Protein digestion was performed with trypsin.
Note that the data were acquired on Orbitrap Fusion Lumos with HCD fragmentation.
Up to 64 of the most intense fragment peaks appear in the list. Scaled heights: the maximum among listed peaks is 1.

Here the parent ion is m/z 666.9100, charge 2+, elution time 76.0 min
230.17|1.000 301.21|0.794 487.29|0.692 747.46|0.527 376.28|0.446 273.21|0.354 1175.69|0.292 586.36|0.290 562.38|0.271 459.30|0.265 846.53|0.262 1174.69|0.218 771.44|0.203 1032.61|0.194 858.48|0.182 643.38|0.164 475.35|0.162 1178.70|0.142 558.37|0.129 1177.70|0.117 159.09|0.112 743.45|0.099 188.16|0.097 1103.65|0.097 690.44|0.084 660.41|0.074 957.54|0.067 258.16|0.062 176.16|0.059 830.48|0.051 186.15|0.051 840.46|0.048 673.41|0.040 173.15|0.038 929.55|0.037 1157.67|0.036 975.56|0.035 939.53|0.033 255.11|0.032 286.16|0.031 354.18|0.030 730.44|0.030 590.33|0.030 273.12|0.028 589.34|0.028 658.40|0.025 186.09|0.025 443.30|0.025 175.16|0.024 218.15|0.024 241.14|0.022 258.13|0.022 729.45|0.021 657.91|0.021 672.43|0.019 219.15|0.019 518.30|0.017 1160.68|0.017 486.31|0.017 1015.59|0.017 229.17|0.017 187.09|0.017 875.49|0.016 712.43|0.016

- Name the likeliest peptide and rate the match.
  [TMT6plex]-AWVGQSVK[TMT6plex]
Probability correct: 99%

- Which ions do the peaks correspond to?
  159.09: imm W, 186.09: int GQ, 230.17: whole tag, 255.11: int GQS-18, 258.16: int WV-28, 273.12: int GQS, 273.21: a1, 286.16: int WV, 301.21: b1, 376.28: y1, 459.30: a2, 475.35: y2, 487.29: b2, 558.37: a3, 562.38: y3, 586.36: b3, 643.38: b4, 657.91: precursor-18(2+), 658.40: precursor-17(2+), 672.43: y4-18, 673.41: y4-17, 690.44: y4, 729.45: y5-18, 730.44: y5-17, 743.45: a5, 747.46: y5, 771.44: b5, 830.48: a6, 840.46: b6-18, 846.53: y6, 858.48: b6, 929.55: a7, 939.53: b7-18, 957.54: b7, 1015.59: y7-17, 1032.61: y7

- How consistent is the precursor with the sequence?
  That is an error of +6.5 ppm, since the calculated m/z is 666.9056.